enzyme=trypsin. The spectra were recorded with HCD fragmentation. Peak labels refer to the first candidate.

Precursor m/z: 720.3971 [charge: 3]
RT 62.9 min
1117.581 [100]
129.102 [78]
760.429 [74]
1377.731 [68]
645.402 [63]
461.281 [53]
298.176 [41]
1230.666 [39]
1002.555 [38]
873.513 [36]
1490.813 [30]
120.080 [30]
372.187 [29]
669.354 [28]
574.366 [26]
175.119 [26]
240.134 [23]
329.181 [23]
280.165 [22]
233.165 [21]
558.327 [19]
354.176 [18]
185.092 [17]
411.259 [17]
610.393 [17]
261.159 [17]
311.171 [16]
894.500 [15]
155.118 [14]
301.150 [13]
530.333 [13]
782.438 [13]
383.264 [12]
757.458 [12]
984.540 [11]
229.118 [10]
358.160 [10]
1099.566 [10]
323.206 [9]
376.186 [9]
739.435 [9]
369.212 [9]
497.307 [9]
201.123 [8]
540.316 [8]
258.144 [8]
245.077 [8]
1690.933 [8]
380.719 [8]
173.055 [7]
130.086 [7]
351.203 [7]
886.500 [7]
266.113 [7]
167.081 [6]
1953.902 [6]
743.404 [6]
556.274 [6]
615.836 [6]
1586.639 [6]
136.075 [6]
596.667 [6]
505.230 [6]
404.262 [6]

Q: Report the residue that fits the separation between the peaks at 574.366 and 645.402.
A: The peaks are 71.036 apart, matching alanine (A) with residue mass 71.037.

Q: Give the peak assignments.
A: 120.080 = immonium F | 167.081 = PS-H2O internal | 173.055 = b1 | 175.119 = y1 | 185.092 = PS internal | 201.123 = SI internal | 229.118 = ID internal | 233.165 = IF-CO internal | 245.077 = DE internal | 261.159 = IF internal | 280.165 = PSI-H2O internal | 298.176 = PSI internal | 301.150 = b2 | 323.206 = y6^2 | 354.176 = b3-H2O | 358.160 = IDE internal | 369.212 = APSI internal | 372.187 = b3 | 376.186 = FID internal | 380.719 = y7^2 | 404.262 = y3 | 411.259 = PSII internal | 461.281 = y4 | 505.230 = FIDE internal | 556.274 = b5 | 558.327 = PSIIF internal | 574.366 = y5 | 596.667 = y16^3 | 615.836 = y11^2 | 645.402 = y6 | 669.354 = b6 | 743.404 = y7-NH3 | 760.429 = y7 | 782.438 = b7 | 873.513 = y8 | 894.500 = y16^2 | 984.540 = y9-H2O | 1002.555 = y9 | 1099.566 = y10-H2O | 1117.581 = y10 | 1230.666 = y11 | 1377.731 = y12 | 1490.813 = y13 | 1690.933 = y15

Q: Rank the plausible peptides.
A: [+43.0058]-EKAPSIIFIDELDAIGTKR
ID confidence: 0.99
Alternative assignments: -